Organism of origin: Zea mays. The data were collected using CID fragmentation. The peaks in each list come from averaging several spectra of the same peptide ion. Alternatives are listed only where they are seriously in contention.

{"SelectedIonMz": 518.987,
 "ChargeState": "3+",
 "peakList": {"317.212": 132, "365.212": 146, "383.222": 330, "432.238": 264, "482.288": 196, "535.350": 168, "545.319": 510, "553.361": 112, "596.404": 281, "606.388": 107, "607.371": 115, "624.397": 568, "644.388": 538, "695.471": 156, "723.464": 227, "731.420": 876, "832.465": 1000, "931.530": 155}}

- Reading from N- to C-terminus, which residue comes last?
  It is lysine (K).

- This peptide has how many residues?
  It contains 15 residues.

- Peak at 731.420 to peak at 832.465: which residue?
  The step is 101.045; threonine (T) has residue mass 101.048 and matches it.

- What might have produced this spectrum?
  KIPLTAVTSVIDGLK
How sure: very strong

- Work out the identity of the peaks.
  317.21 = y3+ | 383.22 = int PLTA | 432.24 = y4+ | 482.29 = int PLTAV | 535.35 = b5-H2O+ | 545.32 = y5+ | 553.36 = b5+ | 596.40 = a6+ | 606.39 = b6-H2O+ | 607.37 = b6-NH3+ | 624.40 = b6+ | 644.39 = y6+ | 695.47 = a7+ | 723.46 = b7+ | 731.42 = y7+ | 832.47 = y8+ | 931.53 = y9+

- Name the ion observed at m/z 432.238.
  The signal at m/z 432.238 is annotated y4+: the last 4 residues (DGLK), charge 1+.

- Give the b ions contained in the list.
  b5, b6 and b7.